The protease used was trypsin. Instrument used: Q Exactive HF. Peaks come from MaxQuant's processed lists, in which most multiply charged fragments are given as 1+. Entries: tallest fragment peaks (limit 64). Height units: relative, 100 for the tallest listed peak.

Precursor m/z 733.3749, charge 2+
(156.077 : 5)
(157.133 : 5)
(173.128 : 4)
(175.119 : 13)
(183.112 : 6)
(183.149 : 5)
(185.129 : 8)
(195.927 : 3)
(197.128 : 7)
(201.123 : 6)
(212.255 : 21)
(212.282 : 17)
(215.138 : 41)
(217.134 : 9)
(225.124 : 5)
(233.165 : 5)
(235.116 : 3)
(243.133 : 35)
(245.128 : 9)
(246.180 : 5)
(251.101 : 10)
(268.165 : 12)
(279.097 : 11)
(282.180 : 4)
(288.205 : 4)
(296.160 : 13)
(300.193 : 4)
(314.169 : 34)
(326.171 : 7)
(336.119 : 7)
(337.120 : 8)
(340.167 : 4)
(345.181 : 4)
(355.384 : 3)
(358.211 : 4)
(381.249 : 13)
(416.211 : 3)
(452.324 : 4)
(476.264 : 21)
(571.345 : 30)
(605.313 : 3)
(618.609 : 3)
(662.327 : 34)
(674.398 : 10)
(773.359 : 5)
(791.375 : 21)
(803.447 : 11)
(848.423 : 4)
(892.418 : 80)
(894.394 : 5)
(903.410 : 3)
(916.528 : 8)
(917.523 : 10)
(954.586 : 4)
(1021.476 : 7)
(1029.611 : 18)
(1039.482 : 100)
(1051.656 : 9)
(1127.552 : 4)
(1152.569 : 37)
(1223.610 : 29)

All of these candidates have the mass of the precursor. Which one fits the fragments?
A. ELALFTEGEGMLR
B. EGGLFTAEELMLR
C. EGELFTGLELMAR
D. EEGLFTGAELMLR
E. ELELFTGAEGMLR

ELALFTEGEGMLR, labeled A. b and y ions matched to peaks: 12 for A, 2 for B, 1 for C, 2 for D and 6 for E.

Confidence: 99%
Peak identities: 175.119 y1, 288.205 y2, 476.264 y4, 605.313 y5, 662.327 y6, 791.375 y7, 892.418 y8, 1039.482 y9, 1152.569 y10, 1223.610 y11, 243.133 b2, 314.169 b3, 773.359 y7-H2O, 1021.476 y9-H2O, 225.124 b2-H2O, 296.160 b3-H2O, 215.138 a2, 157.133 int. LA-CO, 185.129 int. LA